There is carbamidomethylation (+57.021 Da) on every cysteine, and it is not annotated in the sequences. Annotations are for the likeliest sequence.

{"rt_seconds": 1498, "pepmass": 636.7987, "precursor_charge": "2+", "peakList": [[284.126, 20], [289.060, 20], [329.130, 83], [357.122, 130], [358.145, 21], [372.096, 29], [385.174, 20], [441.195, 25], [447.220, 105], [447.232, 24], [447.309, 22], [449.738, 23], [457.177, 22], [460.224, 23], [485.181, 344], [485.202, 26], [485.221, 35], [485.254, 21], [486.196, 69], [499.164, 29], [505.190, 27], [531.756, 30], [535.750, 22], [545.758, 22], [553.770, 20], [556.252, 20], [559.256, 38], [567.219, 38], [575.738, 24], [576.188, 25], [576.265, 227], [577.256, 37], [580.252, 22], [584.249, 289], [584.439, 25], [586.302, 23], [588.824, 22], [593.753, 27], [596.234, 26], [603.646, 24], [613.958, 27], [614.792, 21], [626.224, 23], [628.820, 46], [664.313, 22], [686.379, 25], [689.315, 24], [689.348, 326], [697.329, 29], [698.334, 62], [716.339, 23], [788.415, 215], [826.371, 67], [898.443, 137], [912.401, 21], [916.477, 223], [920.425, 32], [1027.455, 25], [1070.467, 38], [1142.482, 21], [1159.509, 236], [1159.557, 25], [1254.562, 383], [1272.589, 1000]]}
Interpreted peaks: 329.130 (a2), 357.122 (b2), 372.096 (int Y(+79.97)Q), 447.220 (y4), 449.738 (y8-H2O^2), 485.181 (b3), 556.252 (a4), 567.219 (b4-NH3), 576.265 (y5), 580.252 (y9^2), 584.249 (b4), 689.348 (y6), 697.329 (b5), 788.415 (y7), 826.371 (b6), 916.477 (y8), 1142.482 (y9-NH3), 1159.509 (y9), 1272.589 (prec)
First choice: LY(+79.97)QVLEGENK
Assignment confidence: confident
Mods: phosphorylation on Y2; Formula: C53H86N13O21P; Theoretical neutral mass: 1271.5799 Da; Mass error: +2.3 ppm; Intensity explained: 67%; Cleavages seen: 6 of 9

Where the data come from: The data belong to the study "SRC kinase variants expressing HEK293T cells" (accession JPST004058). The sample under study is from Homo sapiens. The sample: strain: HEK293T; material: cell lysate; extract: TiO2 phosphopeptide enrichment. Digest: trypsin.